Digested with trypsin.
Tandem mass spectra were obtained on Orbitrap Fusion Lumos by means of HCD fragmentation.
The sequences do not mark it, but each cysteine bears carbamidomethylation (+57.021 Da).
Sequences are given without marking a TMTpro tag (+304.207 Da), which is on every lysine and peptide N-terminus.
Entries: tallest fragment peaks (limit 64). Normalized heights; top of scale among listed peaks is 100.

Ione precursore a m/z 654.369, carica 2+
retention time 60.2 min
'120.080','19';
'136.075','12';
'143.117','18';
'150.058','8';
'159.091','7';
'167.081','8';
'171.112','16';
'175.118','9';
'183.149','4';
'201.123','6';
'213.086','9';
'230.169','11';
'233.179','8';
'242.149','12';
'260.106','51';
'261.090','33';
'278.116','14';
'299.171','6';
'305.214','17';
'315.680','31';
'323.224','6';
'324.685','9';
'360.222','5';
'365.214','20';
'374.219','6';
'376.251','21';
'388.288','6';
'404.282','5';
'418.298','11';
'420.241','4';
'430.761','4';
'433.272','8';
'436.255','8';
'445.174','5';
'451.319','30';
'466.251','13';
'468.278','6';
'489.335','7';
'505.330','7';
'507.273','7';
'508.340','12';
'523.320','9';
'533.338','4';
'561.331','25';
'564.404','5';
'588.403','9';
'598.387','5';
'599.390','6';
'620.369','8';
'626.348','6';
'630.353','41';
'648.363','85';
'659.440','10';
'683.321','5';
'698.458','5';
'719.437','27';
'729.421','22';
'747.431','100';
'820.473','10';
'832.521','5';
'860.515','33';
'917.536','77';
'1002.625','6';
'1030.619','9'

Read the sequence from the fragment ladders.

The precursor is at m/z 654.369, its charge is 2+, and its neutral mass is 1306.723 Da.

The b series goes from the N-terminus, and its starting value is a proton (1.007):
b1 376.251: +375.244 = A with the terminal +304.21
b2 433.272: +57.021 = G
b3 561.331: +128.059 = Q
b4 648.363: +87.032 = S
b5 747.431: +99.068 = V
b6 860.515: +113.084 = L/I
b7 917.536: +57.021 = G
b8 1030.619: +113.083 = L/I
From: last b ion; to: whole peptide (MH+ - H2O); difference: 259.10 = a gap consistent with C(+57.02) + V, or M + Q

From these steps alone: AGQSVLGL<gap 259.10>. Mass does not tell L from I, so L stands for either.

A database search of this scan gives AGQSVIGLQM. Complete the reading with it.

259.10: QM, 259.099 by calculation
The peptide's calculated mass is 1306.724 Da.

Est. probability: 99%
Marked peaks:
143.117 → internal IG-CO
150.058 → y(1)
171.112 → internal IG
242.149 → internal LQ
260.106 → y(2)-H2O
261.090 → y(2)-NH3
278.116 → y(2)
299.171 → internal GLQ
305.214 → intact tag
376.251 → b(1)
433.272 → b(2)
533.338 → a(3)
561.331 → b(3)
620.369 → a(4)
630.353 → b(4)-H2O
648.363 → b(4)
719.437 → a(5)
729.421 → b(5)-H2O
747.431 → b(5)
832.521 → a(6)
860.515 → b(6)
917.536 → b(7)
1002.625 → a(8)
1030.619 → b(8)